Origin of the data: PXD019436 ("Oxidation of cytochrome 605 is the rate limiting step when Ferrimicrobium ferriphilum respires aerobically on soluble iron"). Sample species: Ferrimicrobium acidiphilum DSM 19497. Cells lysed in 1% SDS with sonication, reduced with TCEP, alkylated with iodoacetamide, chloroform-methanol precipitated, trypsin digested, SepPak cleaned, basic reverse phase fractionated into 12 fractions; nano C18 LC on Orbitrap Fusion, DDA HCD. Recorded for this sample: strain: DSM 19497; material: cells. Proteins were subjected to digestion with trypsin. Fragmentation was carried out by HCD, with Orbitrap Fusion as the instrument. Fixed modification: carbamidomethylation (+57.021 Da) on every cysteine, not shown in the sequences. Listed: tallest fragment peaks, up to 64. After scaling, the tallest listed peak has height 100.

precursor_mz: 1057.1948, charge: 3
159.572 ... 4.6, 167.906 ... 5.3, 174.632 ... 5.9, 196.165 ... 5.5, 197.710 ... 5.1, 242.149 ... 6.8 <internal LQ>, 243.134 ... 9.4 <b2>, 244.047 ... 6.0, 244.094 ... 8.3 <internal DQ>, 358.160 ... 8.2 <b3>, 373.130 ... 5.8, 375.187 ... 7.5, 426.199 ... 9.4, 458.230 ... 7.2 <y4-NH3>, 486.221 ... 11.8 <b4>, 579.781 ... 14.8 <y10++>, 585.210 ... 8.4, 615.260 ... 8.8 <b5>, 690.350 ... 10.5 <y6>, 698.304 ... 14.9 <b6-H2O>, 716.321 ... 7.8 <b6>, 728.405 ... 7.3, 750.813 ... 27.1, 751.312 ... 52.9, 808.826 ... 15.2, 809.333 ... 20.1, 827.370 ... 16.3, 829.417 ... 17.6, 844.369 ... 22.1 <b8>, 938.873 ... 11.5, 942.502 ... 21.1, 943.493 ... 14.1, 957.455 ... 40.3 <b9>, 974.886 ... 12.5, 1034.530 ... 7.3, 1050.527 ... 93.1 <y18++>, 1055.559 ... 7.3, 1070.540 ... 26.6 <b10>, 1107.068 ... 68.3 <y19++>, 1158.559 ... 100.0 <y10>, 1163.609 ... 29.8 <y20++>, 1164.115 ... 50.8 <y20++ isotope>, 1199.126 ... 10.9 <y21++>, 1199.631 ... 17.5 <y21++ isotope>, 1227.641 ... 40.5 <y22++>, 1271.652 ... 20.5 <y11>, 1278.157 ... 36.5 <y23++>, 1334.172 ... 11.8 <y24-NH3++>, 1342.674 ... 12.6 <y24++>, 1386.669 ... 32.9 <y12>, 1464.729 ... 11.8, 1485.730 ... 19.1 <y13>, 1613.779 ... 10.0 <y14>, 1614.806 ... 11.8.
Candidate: IEDQETGAILPEFLQVDIPSFHSQQAEK
Probability correct: 0.99
Other candidates: none
PTMs: none
Precursor error: +0.3 ppm
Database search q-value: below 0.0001
Precursor neutral mass: 3168.563 Da
Order not shown by the fragments: I1-E2, P11-L14, P19-H22, S23-K28